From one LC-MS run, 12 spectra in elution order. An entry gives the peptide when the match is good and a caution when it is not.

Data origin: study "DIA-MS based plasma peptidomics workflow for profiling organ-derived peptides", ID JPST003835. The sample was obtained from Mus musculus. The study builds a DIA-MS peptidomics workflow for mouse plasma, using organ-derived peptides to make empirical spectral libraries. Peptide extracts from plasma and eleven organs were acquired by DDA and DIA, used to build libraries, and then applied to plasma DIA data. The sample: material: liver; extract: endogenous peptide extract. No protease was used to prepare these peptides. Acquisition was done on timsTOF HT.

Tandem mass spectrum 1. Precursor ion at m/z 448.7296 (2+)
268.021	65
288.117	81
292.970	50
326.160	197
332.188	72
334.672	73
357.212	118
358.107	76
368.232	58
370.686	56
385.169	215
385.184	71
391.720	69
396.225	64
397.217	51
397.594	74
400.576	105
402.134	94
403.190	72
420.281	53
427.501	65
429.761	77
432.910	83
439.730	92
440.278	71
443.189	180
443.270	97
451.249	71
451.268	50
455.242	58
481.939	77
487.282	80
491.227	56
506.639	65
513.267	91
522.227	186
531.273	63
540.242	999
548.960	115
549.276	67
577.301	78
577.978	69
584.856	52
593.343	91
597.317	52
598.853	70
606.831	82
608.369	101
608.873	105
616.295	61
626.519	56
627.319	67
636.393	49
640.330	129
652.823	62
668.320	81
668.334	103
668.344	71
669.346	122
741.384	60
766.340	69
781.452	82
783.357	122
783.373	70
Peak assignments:
  443.189 y4
  540.242 y5
  668.334 y6
  334.672 y6(2+)
  783.357 y7
  357.212 b3
  640.330 b6
  741.384 b7
  522.227 y5-18
  326.160 y6-17(2+)
  766.340 y7-17
  288.117 internal-GET
  385.169 internal-PGET
Possible peptides: {"LDKPGETH": "confident"}
Cleavages seen: 6 of 7
Taxon: Mus musculus

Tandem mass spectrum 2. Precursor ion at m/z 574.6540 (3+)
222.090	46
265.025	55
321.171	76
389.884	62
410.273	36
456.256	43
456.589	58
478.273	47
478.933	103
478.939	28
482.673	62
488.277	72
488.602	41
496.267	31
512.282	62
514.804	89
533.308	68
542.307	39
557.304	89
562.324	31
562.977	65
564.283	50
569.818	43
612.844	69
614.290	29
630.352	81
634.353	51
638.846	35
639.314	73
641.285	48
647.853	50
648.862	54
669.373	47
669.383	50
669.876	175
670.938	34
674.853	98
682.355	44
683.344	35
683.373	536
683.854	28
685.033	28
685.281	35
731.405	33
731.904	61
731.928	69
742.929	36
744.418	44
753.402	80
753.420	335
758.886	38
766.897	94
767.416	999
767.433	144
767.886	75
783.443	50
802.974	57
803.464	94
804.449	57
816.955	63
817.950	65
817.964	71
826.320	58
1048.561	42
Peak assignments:
  496.267 b4
  682.355 b6
  533.308 b9(2+)
  647.853 b11(2+)
  683.373 b12(2+)
  731.904 b13(2+)
  767.416 b14(2+)
  816.955 b15(2+)
  512.282 y10-17(2+)
  1048.561 b9-17
  638.846 b11-18(2+)
  674.853 b12-17(2+)
Possible peptides: {"THTRVSVQRTQAPAVA": "confident"}
Cleavages seen: 8 of 15
Taxon: Mus musculus

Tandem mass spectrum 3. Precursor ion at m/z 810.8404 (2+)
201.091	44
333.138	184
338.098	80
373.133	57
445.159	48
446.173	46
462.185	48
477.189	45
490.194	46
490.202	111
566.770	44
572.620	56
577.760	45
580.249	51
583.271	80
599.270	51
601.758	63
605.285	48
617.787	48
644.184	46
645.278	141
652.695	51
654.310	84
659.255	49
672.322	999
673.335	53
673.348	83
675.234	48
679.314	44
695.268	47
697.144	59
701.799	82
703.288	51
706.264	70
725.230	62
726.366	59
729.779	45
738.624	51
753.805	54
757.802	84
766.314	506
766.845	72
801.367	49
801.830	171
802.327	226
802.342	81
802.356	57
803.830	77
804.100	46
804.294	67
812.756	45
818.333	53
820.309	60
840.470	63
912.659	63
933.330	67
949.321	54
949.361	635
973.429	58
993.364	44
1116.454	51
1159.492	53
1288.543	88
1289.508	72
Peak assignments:
  333.138 y3
  462.185 y4
  672.322 y6
  801.367 y7
  490.194 b4
  706.264 b6
  820.309 b7
  949.361 b8
  1159.492 b10
  580.249 b10(2+)
  1288.543 b11
  701.799 b12(2+)
  766.314 b13(2+)
  445.159 y4-17
  654.310 y6-18
  757.802 b13-17(2+)
  801.830 precursor-18(2+)
  802.327 precursor-17(2+)
  373.133 internal-ENE
  583.271 internal-PIENE
Possible peptides: {"MDDKSENEPIENEA": "confident"}
Cleavages seen: 8 of 13
Taxon: Mus musculus

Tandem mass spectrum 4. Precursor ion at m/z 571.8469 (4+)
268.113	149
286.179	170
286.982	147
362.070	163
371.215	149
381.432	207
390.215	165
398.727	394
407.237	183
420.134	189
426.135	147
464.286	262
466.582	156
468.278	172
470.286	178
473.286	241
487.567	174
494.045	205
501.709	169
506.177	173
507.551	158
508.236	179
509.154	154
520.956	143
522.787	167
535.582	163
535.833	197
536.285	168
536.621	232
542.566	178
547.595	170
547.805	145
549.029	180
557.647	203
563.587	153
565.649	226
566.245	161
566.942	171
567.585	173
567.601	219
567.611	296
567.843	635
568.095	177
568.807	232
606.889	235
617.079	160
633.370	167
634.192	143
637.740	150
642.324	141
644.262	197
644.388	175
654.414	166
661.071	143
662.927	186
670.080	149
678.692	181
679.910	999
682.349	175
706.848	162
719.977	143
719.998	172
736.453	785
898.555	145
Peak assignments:
  644.388 y11(2+)
  679.910 y12(2+)
  736.453 y13(2+)
  407.237 b6(2+)
  371.215 b9(3+)
  898.555 y16-18(2+)
  398.727 b6-17(2+)
  547.805 b9-17(2+)
  567.585 precursor-17(4+)
Possible peptides: {"KRWTQLLANSATRKKKLLE": "tentative"}

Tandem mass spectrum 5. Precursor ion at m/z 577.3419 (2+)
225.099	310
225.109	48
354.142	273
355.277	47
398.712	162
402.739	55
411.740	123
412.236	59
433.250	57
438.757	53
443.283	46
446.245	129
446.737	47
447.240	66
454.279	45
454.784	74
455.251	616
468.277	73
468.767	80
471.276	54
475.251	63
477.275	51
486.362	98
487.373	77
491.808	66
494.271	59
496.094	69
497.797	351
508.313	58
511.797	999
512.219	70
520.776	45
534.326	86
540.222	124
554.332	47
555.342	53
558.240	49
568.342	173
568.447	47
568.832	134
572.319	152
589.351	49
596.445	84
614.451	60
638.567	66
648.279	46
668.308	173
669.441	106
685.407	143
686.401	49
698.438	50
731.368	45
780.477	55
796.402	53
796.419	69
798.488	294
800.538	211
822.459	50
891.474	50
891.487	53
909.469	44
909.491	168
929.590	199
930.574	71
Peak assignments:
  486.362 y4
  614.451 y5
  800.538 y6
  929.590 y7
  225.099 b2
  354.142 b3
  540.222 b4
  668.308 b5
  796.402 b6
  398.712 b6(2+)
  909.491 b7
  455.251 b7(2+)
  511.797 b8(2+)
  891.487 b7-18
  446.245 b7-18(2+)
  446.737 b7-17(2+)
  568.342 precursor-18(2+)
  568.832 precursor-17(2+)
  572.319 internal-EWKK
Possible peptides: {"SHEWKKLIL": "confident"}
Cleavages seen: 7 of 8

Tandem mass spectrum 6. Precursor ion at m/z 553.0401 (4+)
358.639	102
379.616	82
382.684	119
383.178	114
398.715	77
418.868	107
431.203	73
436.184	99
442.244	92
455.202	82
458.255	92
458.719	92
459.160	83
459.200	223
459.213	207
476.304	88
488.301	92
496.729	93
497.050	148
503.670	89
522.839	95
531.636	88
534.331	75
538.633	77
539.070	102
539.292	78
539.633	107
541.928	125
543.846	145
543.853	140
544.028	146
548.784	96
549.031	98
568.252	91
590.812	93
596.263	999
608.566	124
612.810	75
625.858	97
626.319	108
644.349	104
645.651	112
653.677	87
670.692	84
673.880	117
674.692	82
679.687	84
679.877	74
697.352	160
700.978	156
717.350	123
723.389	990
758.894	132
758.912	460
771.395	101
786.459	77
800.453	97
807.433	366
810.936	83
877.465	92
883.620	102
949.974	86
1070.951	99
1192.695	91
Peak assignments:
  644.349 y11(2+)
  679.877 y12(2+)
  723.389 y13(2+)
  758.912 y14(2+)
  807.433 y15(2+)
  538.633 y15(3+)
  459.200 b3
  596.263 b4
  382.684 b6(2+)
  431.203 a3
  548.784 precursor-17(4+)
  549.031 precursor-17(4+) isotope
Possible peptides: {"(+42.01)-MERHPASASSRQELGRLLE": "fairly confident"}
Cleavages seen: 6 of 18
Taxon: Mus musculus

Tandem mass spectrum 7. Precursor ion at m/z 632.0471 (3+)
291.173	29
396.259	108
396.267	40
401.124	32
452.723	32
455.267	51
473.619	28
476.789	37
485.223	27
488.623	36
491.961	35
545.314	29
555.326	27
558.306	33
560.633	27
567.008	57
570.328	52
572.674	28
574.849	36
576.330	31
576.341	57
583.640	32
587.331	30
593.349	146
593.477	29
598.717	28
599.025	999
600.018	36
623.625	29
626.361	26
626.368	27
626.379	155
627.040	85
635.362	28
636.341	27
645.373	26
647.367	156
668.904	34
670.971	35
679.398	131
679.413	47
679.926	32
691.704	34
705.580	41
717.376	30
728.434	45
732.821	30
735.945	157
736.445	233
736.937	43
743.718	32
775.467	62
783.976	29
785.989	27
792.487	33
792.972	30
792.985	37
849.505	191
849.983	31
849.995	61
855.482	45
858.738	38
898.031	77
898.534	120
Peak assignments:
  576.330 y6
  647.367 y7
  775.467 y8
  679.398 y14(2+)
  735.945 y15(2+)
  792.487 y16(2+)
  849.505 y17(2+)
  898.031 y18(2+)
  599.025 y18(3+)
  635.362 y13-17(2+)
  783.976 y16-17(2+)
  626.368 precursor-17(3+)
  736.445 y15(2+) isotope
  792.985 y16(2+) isotope
  898.534 y18(2+) isotope
Possible peptides: {"VPNILARAGNLKAITAGSK": "fairly confident"}
Cleavages seen: 8 of 18
Taxon: Mus musculus

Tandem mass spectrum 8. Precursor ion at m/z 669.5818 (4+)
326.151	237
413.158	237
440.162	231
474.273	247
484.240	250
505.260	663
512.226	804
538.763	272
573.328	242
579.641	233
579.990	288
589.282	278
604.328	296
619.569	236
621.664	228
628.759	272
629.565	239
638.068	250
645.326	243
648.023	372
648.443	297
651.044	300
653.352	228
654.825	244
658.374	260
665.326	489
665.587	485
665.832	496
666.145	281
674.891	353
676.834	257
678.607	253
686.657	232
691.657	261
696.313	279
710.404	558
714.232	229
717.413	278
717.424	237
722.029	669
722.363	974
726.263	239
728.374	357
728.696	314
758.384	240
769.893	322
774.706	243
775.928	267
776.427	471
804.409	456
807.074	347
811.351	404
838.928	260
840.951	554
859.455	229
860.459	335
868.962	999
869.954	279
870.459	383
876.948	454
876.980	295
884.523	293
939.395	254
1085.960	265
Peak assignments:
  505.260 y4
  604.328 y5
  717.413 y6
  674.891 y11(2+)
  710.404 y12(2+)
  775.928 y13(2+)
  868.962 y15(2+)
  579.641 y15(3+)
  722.029 y19(3+)
  413.158 b4
  512.226 b5
  696.313 b7
  811.351 b8
  939.395 b9
  628.759 b12(2+)
  860.459 y15-17(2+)
  665.326 precursor-17(4+)
  722.363 y19(3+) isotope
  776.427 y13(2+) isotope
Possible peptides: {"AGHM(+15.99)VPSDQGEMALKMMKLVTKQE": "fairly confident"}
Cleavages seen: 11 of 23
Taxon: Mus musculus

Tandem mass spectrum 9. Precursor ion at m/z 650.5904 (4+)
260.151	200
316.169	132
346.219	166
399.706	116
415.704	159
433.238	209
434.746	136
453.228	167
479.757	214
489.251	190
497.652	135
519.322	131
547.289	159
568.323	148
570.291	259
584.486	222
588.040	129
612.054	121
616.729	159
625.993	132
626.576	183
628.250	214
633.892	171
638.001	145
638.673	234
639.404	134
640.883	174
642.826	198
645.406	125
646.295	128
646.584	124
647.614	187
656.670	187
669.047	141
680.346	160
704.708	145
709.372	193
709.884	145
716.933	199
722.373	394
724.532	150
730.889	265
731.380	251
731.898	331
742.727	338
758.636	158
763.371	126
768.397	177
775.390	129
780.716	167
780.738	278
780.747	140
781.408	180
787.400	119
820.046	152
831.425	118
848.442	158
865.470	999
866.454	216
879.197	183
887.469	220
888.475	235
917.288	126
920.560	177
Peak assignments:
  865.470 y7
  433.238 y7(2+)
  730.889 y13(2+)
  887.469 y16(2+)
  742.727 y20(3+)
  780.738 y21(3+)
  570.291 b10(2+)
  768.397 b14(2+)
  848.442 y7-17
  722.373 y13-17(2+)
  453.228 b4-18
  316.169 internal-PFA
Possible peptides: {"MKNPFAHLAEPLDAAQPGKRFFN": "fairly confident"}
Cleavages seen: 6 of 22
Taxon: Mus musculus

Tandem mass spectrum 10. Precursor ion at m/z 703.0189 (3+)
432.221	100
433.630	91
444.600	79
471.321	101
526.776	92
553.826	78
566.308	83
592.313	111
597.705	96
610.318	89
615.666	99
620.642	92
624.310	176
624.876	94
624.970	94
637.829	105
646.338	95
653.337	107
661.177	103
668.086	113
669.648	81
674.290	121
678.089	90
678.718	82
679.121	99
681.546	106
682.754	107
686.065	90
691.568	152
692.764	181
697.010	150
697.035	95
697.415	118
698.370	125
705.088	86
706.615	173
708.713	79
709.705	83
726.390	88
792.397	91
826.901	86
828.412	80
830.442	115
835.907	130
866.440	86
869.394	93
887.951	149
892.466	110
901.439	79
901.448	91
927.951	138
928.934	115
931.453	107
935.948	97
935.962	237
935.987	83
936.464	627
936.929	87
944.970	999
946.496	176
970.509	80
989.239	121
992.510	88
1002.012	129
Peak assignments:
  830.442 y16(2+)
  887.951 y17(2+)
  869.394 b8
  792.397 b15(2+)
  901.448 b17(2+)
  944.970 b18(2+)
  935.962 b18-18(2+)
  936.464 b18-17(2+)
  992.510 b19-18(2+)
Possible peptides: {"AFNDGLNHLDSLKGTFASLS": "fairly confident"}
Cleavages seen: 6 of 19

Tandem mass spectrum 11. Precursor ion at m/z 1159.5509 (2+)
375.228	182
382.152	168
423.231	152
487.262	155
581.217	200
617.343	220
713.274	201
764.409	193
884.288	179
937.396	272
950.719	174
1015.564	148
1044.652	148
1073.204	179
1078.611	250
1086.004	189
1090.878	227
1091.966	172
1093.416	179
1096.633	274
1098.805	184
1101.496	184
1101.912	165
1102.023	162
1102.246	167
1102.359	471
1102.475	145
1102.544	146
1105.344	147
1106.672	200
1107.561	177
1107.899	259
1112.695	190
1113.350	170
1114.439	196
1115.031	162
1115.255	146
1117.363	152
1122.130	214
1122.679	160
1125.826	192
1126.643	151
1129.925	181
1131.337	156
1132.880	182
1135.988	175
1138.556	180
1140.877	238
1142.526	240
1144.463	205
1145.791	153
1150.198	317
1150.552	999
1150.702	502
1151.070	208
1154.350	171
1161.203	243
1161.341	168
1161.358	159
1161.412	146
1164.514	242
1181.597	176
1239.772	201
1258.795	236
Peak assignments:
  375.228 y3
  617.343 y5
  764.409 y6
  713.274 b6
  581.217 b5-17
  937.396 b8-17
  1164.514 b10-17
  1150.552 precursor-18(2+)
Possible peptides: {"QPEDQDQINIGNAMFIEKDL": "tentative"}

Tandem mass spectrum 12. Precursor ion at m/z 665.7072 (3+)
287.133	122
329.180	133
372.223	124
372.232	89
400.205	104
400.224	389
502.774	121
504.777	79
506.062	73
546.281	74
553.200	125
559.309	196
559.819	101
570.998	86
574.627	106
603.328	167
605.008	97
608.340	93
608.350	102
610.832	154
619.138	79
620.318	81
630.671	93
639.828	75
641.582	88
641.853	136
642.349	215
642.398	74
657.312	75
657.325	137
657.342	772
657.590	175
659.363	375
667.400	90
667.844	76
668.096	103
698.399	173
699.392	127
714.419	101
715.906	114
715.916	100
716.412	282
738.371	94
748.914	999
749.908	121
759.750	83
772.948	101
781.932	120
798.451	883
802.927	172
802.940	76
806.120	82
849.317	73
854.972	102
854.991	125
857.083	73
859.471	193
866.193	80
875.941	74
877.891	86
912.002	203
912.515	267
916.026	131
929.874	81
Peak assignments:
  642.398 y5
  641.853 y11(2+)
  698.399 y12(2+)
  748.914 y13(2+)
  798.451 y14(2+)
  854.991 y15(2+)
  912.002 y16(2+)
  287.133 b3
  400.224 b4
  372.223 a4
  329.180 internal-TNL
Possible peptides: {"ATNLVTLPNSRGEHLLLF": "fairly confident"}
Cleavages seen: 7 of 17
Taxon: Mus musculus